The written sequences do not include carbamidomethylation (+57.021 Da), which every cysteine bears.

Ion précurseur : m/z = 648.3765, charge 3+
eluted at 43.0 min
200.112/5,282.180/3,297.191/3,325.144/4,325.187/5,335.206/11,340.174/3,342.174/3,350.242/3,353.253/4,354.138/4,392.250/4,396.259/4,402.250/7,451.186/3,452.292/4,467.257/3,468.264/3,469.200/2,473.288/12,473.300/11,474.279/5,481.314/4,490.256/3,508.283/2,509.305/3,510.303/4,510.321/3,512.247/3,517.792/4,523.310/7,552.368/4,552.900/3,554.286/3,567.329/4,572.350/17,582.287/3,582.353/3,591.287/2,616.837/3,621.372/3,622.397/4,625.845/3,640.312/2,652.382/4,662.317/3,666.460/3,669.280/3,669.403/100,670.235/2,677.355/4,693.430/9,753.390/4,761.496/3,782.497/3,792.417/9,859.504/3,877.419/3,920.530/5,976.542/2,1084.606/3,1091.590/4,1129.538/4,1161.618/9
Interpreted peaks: {"669.403": "y7+", "572.350": "y6+", "473.288": "y5+", "335.206": "y7++", "693.430": "b8+", "1161.618": "b14+", "402.250": "y4+", "325.187": "int PVAG", "652.382": "y7-NH3+", "452.292": "b5+", "782.497": "y8+", "282.180": "int PLA", "616.837": "y14-H2O++", "625.845": "y14++", "976.542": "b11+"}
Best hit: ALGPLAGLPEGGGALPVAGVAR [90%]
Modifications: none | Chemical formula: C87H147N25O25 | Matched intensity: 51% | Bond coverage: 8 of 21 | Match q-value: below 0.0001 | From protein: DNA repair protein RadA (radA, A0A0H3C7A4) | Protein's organism: Caulobacter vibrioides | Neutral mass: 1942.108 Da | Residues whose order the peaks leave open: A1-L5, A6-L8, P9-G11, G12-A14, G19-R22

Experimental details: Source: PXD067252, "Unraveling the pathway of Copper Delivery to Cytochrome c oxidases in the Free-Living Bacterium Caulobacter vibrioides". Material from Caulobacter vibrioides NA1000 was analysed. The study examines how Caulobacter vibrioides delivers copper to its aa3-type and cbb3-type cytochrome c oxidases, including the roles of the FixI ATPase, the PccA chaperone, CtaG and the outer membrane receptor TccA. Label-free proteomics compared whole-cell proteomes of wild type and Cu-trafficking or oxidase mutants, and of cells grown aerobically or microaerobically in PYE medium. Recorded for this sample: strain: NA1000; material: whole cells. Digest: trypsin. Instrument | timsTOF Pro.